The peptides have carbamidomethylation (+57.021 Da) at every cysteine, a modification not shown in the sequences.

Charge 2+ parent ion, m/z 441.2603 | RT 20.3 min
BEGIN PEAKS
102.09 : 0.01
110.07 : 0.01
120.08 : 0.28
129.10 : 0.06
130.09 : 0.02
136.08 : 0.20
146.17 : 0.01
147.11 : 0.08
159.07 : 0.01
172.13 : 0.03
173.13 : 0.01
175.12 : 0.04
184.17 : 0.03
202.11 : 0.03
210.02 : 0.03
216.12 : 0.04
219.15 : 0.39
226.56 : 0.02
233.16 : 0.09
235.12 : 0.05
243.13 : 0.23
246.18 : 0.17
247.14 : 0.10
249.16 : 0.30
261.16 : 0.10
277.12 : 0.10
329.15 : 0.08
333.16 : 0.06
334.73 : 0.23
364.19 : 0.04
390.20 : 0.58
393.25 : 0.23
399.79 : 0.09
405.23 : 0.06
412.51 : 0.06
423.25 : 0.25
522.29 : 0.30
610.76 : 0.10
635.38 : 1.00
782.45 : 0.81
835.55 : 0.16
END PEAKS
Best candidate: VFLEFVK
Reliability: firm, 99%
Precursor mass error: +0.2 ppm; Intensity explained: 70%; Neutral mass: 880.506 Da
Assigned peaks:
120.08,imm. F
129.10,y1-H2O+
130.09,y1-NH3+
147.11,y1+
219.15,a2+
233.16,int FL-CO
243.13,int LE
246.18,y2+
247.14,b2+
261.16,int FL
277.12,int EF
390.20,int FLE
393.25,y3+
522.29,y4+
635.38,y5+
782.45,y6+

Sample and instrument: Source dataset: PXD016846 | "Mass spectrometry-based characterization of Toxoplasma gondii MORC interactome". Organisms in this study: Toxoplasma gondii RH and Toxoplasma gondii PRU. Recorded for this sample: genotype: HA-Flag-tagged MORC, ku80 knockout; material: parasite cell extract, affinity purified eluate gel band; treatment: anti-FLAG pull-down of MORC. Peptides were generated by digestion with trypsin.